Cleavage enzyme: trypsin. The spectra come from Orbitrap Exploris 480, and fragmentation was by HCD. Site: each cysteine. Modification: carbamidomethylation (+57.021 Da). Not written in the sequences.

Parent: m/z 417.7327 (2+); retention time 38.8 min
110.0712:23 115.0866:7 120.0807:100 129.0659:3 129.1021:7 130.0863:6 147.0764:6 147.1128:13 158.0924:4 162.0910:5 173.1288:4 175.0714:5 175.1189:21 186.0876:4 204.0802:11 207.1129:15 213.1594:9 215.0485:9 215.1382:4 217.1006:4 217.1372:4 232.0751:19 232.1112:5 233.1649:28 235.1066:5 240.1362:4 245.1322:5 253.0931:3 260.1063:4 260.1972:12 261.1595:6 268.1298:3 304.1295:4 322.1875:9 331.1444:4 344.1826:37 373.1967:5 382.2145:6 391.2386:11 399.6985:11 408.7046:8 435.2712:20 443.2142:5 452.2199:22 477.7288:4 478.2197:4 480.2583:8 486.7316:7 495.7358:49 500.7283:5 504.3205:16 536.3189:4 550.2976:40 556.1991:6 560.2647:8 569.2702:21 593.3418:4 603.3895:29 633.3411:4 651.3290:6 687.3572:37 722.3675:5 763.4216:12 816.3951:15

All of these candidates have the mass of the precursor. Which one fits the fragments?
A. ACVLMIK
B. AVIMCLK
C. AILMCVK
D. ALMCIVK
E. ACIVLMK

Option A, ACVLMIK. Matched b and y ions by option: 9 for A, 4 for B, 3 for C, 3 for D and 6 for E.

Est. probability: 0.99
Peak annotations:
  147.1128 y1
  260.1972 y2
  391.2386 y3
  504.3205 y4
  603.3895 y5
  763.4216 y6
  382.2145 y6 2+
  232.0751 b2
  331.1444 b3
  129.1021 y1-H2O
  130.0863 y1-NH3
  204.0802 a2